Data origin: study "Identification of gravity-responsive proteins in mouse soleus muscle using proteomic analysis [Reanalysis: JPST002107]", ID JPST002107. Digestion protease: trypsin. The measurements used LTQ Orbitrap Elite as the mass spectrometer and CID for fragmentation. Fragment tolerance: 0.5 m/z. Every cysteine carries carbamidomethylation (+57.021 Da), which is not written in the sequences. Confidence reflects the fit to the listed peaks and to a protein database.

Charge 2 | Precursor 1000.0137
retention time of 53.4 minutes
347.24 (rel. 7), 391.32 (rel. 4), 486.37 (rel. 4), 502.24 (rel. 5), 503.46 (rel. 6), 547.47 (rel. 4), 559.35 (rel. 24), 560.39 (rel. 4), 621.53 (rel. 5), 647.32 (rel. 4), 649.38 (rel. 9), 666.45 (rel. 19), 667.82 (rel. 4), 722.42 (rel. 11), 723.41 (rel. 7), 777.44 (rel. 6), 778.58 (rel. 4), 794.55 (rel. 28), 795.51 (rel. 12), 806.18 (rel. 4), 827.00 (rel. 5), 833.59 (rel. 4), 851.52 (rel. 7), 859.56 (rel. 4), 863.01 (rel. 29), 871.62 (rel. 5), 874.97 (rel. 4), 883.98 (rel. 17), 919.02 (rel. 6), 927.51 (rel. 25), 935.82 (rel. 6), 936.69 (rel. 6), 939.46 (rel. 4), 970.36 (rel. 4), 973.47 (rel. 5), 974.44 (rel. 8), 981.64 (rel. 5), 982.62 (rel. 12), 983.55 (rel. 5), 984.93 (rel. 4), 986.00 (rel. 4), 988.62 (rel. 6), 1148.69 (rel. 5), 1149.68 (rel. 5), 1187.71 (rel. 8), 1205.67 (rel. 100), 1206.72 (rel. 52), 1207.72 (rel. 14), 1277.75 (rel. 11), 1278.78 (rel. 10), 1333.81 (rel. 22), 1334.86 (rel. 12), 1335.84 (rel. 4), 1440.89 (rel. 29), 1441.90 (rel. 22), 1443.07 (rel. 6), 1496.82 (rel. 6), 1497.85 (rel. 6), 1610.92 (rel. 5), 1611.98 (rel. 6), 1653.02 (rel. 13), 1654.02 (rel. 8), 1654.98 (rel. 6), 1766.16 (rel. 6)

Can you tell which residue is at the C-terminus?
K = lysine.

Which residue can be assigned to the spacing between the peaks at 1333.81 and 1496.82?
Taking the difference yields 163.01, in agreement with tyrosine (Y), residue mass 163.06.

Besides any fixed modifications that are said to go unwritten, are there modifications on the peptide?
None to report.

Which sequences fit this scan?
- FKLNYKPQEEYPDLSK | 0.99

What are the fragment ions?
347.24: y3; 486.37: b4-NH3; 503.46: b4; 559.35: y5; 560.39: y5+i; 649.38: b5-NH3; 666.45: b5; 722.42: y6; 777.44: b6-NH3; 794.55: b6; 795.51: b6+i; 806.18: y13^2; 827.00: b13^2; 833.59: y7-H2O; 851.52: y7; 1148.69: b9; 1187.71: y10-H2O; 1205.67: y10; 1206.72: y10+i; 1277.75: b10; 1278.78: b10+i; 1333.81: y11; 1334.86: y11+i; 1440.89: b11; 1441.90: b11+i; 1496.82: y12; 1497.85: y12+i; 1610.92: y13; 1611.98: y13+i; 1653.02: b13; 1654.02: b13+i

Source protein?
Creatine kinase M-type (Ckm, P07310), residues 10 to 25.

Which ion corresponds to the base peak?
You are looking at y10 at m/z 1205.67, which corresponds to the last 10 residues (PQEEYPDLSK), charge 1+.